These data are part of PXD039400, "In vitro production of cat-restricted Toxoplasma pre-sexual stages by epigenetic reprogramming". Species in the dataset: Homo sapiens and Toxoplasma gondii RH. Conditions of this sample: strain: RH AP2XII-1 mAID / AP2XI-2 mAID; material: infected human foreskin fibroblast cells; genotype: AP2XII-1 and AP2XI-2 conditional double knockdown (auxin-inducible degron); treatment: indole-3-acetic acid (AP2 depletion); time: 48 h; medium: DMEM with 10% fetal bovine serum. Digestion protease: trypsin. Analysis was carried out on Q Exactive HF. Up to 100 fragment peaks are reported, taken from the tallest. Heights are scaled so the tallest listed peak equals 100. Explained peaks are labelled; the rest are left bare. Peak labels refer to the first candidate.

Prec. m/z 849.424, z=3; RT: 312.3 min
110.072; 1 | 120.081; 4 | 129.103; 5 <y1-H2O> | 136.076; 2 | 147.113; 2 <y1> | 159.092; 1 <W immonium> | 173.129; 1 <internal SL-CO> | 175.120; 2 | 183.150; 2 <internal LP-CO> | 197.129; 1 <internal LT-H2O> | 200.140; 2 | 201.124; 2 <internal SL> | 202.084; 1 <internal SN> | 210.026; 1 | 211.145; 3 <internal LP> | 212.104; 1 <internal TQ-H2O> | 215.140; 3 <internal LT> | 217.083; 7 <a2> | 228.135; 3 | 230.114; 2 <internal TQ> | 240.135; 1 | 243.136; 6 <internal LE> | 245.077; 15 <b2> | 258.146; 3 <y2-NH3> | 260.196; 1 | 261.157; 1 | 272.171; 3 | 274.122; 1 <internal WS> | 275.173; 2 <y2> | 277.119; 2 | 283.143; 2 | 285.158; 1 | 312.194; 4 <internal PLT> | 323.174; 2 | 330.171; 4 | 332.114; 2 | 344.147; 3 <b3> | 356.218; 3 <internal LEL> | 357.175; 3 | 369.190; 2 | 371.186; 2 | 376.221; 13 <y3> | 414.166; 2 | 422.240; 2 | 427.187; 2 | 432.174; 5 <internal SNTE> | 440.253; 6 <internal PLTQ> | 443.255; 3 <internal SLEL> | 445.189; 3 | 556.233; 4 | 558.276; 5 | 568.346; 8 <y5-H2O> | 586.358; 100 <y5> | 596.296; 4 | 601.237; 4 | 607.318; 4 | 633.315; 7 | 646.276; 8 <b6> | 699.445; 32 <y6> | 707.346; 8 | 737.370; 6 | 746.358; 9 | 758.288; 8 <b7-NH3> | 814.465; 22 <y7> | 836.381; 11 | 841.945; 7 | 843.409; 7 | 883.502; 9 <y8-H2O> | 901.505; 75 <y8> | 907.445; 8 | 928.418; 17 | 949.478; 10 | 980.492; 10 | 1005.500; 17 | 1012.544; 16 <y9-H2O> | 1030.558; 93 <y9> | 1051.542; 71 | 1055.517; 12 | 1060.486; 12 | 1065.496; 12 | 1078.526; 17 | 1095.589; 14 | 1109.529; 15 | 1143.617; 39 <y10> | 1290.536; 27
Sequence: DEVSNTEWSLELLESDLPLTQK, very strong, 99%
Mods: none; Molecular formula: C111H176N26O42; Monoisotopic mass: 2545.2435 Da; Explained intensity: 58%; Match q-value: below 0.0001; Protein: SAG-related sequence SRS16A (TGRH88_006910, A0A7J6KCP2); Position in protein: 169-190; Protein's organism: Toxoplasma gondii; Observed mass: 2545.250 Da